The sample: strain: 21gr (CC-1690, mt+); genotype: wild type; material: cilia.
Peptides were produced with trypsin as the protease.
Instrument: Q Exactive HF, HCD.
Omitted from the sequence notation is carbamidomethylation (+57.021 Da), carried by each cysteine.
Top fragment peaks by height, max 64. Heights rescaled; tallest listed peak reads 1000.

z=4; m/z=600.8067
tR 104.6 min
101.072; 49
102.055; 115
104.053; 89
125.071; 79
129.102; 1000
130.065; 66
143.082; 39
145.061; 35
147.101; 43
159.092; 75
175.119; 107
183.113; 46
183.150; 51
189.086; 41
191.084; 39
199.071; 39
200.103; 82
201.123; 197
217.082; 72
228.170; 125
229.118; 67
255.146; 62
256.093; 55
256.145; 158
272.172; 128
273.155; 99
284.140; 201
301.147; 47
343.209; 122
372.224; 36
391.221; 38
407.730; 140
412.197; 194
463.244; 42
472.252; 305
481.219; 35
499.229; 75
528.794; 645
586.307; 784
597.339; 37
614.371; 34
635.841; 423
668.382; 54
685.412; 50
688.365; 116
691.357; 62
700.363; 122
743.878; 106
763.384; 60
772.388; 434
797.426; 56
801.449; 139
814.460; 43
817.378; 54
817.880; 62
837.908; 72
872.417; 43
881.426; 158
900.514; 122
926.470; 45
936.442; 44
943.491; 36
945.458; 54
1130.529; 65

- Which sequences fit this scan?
  VKPWQSMGSEVDIEEASVRPR (prob. 0.99)

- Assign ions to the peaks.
  101.072	Imm-Q
102.055	Imm-E
104.053	Imm-M
145.061	GS internal
159.092	Imm-W
175.119	y1
189.086	SE-CO internal
199.071	SE-H2O internal
201.123	EV-CO internal
217.082	SE internal
228.170	b2
229.118	EV internal
255.146	y2-NH3
256.145	PW-CO internal
272.172	y2
284.140	PW internal
343.209	y6 2+
407.730	y7 2+
412.197	PWQ internal
463.244	y8-H2O 2+
472.252	y8 2+
499.229	PWQS internal
528.794	y9 2+
586.307	y10 2+
614.371	y5
635.841	y11 2+
668.382	y6-NH3
685.412	y6
691.357	y12-H2O 2+
700.363	y12 2+
743.878	y13 2+
763.384	y14-H2O 2+
772.388	y14 2+
797.426	y7-NH3
814.460	y7
837.908	y15 2+
872.417	y16-H2O 2+
881.426	y16 2+
926.470	y8-NH3
936.442	y17-H2O 2+
943.491	y8
945.458	y17 2+
1130.529	b10